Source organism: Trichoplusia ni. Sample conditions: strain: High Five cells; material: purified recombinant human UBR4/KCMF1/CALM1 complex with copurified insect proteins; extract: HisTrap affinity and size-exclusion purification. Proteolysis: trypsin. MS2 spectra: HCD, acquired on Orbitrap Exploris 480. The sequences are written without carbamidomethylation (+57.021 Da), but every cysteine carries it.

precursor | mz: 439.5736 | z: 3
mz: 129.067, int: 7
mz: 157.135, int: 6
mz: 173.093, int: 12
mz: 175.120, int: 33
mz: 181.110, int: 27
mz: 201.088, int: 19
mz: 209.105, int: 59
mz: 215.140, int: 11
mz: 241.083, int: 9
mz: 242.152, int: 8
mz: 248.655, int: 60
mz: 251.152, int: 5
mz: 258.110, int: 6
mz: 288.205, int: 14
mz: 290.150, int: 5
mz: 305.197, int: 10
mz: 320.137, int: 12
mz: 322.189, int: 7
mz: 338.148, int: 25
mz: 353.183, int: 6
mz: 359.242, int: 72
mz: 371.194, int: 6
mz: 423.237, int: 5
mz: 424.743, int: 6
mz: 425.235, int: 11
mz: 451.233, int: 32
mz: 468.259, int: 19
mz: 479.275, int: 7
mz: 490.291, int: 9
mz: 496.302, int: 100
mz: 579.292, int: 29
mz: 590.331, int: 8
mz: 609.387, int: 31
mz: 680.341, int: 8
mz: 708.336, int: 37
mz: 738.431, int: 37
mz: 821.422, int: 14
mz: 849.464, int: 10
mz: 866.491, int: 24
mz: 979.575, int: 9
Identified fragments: y1 = 175.120, y2 = 288.205, y3 = 359.242, y4 = 496.302, y4++ = 248.655, y5 = 609.387, y5++ = 305.197, y6 = 738.431, y7 = 866.491, y8 = 979.575, y8++ = 490.291, y10++ = 590.331, b2 = 209.105, b3 = 338.148, b4 = 451.233, b5 = 579.292, b5++ = 290.150, b6 = 708.336, b7 = 821.422, y4-NH3 = 479.275, y7-NH3 = 849.464, y7-H2O++ = 424.743, y7-NH3++ = 425.235, b3-H2O = 320.137, a2 = 181.110, a4 = 423.237, a6 = 680.341, int. AE-CO = 173.093, int. AE = 201.088, int. LQ = 242.152, int. LH = 251.152, int. QE = 258.110, int. LHA = 322.189, int. ELQ-H2O = 353.183, int. ELQ = 371.194
Best candidate: HAELQELHAIR
Match confidence: 99%
Modifications: none
Elemental formula: C57H93N19O17
Calculated monoisotopic mass: 1315.6997 Da
Matched intensity: 94%
Bond coverage: 10 of 10
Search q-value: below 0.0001
Protein: [histone H3]-trimethyl-L-lysine(4) demethylase (LOC113495873, A0A7E5VQQ5)
Position in protein: 1101-1111
Organism: Trichoplusia ni
Observed mass: 1315.699 Da